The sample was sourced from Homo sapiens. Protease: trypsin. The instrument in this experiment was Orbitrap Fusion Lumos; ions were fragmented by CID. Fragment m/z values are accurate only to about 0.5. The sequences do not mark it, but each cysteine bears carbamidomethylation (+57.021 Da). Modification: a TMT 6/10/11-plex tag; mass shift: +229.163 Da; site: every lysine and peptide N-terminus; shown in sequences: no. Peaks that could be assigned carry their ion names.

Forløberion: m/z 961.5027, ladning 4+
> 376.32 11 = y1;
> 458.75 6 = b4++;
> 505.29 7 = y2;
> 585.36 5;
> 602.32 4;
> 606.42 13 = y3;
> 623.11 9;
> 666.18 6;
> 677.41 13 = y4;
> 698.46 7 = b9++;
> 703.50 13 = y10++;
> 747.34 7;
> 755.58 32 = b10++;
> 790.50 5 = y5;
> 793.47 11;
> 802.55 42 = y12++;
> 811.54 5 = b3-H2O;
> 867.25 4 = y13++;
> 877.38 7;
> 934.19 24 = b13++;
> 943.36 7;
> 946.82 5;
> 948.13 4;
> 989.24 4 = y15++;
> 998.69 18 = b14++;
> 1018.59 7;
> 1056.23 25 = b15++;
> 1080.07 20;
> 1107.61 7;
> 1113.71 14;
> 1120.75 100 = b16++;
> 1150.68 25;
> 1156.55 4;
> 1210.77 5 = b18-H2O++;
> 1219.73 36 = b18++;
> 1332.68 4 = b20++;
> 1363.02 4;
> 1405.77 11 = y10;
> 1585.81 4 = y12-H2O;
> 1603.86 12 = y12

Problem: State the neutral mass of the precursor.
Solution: (m/z − 1.00728) × 4 = 3841.982 Da.

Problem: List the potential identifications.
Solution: KLESPPPSTNPFLEDEPTPEMEELATEK (99%)

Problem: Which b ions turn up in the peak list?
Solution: b4, b9, b10, b13, b14, b15, b16, b18 and b20.